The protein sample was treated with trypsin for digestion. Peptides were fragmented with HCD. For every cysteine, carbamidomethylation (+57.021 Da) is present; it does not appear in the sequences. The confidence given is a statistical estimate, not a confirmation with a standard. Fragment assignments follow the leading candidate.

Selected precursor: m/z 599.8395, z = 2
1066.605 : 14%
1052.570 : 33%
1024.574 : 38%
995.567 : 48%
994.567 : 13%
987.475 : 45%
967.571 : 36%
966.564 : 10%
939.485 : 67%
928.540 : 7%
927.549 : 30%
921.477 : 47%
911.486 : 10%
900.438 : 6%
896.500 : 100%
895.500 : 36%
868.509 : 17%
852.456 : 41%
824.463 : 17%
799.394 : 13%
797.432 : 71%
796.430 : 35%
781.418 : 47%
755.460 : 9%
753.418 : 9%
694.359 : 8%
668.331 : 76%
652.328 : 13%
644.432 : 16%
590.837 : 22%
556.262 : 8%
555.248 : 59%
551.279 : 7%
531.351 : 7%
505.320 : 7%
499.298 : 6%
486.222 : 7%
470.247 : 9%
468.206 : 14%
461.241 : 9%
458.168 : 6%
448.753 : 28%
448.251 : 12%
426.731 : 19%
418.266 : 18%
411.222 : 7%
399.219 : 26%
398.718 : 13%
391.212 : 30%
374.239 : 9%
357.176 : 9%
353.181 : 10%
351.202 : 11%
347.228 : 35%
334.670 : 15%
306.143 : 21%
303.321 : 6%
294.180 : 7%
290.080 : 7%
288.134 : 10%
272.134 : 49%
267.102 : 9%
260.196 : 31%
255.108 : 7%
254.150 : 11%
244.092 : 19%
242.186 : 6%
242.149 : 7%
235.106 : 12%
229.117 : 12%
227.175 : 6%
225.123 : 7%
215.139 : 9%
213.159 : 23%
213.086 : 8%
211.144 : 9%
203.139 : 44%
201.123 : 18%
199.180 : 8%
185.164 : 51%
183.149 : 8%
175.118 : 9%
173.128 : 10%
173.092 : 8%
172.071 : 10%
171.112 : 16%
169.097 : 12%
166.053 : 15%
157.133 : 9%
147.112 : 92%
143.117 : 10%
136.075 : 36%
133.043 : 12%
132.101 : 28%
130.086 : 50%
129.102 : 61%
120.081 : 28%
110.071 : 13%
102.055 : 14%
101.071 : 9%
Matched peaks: y1-18 at 129.102, y1-17 at 130.086, y1 at 147.112, y2-18 at 242.186, b2-17 at 255.108, y2 at 260.196, b2 at 272.134, b6^2 at 334.670, y3 at 347.228, b7^2 at 391.212, y4 at 418.266, b8^2 at 426.731, b9-18^2 at 461.241, b9^2 at 470.247, y5 at 531.351, b5 at 555.248, precursor-18^2 at 590.837, y6 at 644.432, b6 at 668.331, a7 at 753.418, b7 at 781.418, a8 at 824.463, b8 at 852.456, a9 at 911.486, b9-18 at 921.477, y9 at 927.549, b9 at 939.485, a10 at 1024.574, b10 at 1052.570
Rank 1: RDPADLLASLK
Est. probability: 90%
Explained intensity: 44%; Bond coverage: 7 of 10; Measured neutral mass: 1197.664 Da; Order taken from the database: R1-D2, P3-D5